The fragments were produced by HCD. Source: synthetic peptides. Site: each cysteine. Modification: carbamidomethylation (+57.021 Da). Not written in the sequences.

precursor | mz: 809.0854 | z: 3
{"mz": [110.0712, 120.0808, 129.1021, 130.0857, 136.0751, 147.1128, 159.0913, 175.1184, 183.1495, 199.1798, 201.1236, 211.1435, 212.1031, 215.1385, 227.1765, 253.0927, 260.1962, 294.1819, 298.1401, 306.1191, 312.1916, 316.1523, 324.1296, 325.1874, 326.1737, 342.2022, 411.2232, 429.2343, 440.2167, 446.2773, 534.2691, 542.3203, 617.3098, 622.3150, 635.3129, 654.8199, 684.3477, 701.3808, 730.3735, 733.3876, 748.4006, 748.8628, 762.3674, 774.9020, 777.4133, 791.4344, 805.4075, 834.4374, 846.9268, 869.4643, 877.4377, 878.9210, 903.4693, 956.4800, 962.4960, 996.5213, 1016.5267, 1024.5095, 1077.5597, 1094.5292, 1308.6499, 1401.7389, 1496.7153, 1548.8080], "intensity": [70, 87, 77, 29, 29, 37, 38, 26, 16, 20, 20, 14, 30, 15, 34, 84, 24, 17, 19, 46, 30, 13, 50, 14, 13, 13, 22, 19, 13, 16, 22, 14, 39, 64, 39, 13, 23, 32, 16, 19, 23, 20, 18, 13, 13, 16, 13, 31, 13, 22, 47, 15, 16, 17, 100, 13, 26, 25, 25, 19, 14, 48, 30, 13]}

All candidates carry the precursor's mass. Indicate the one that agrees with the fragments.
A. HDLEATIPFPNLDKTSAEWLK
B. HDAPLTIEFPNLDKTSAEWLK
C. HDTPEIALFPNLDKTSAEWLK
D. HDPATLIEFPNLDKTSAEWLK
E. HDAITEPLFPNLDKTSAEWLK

Option B, HDAPLTIEFPNLDKTSAEWLK. Matches among the b and y ions: 14 for A, 18 for B, 14 for C, 16 for D and 15 for E.

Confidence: secure, 99%
Ions assigned: y(1) 147.1128; y(2) 260.1962; y(3) 446.2773; y(6) 733.3876; y(7) 834.4374; y(9) 1077.5597; y(12) 1401.7389; y(12)^2+ 701.3808; y(13) 1548.8080; y(13)^2+ 774.9020; b(2) 253.0927; b(3) 324.1296; b(5) 534.2691; b(6) 635.3129; b(7) 748.4006; b(8) 877.4377; b(9) 1024.5095; b(15)^2+ 846.9268; y(1)-18 129.1021; y(1)-17 130.0857; b(3)-18 306.1191; b(6)-18 617.3098; a(9) 996.5213; int(PL-28) 183.1495; int(PL) 211.1435; int(PN) 212.1031; int(LT) 215.1385; int(PLT-18) 294.1819; int(PLT) 312.1916; int(PNL) 325.1874; int(PNLD) 440.2167; H immonium 110.0712; F immonium 120.0808; W immonium 159.0913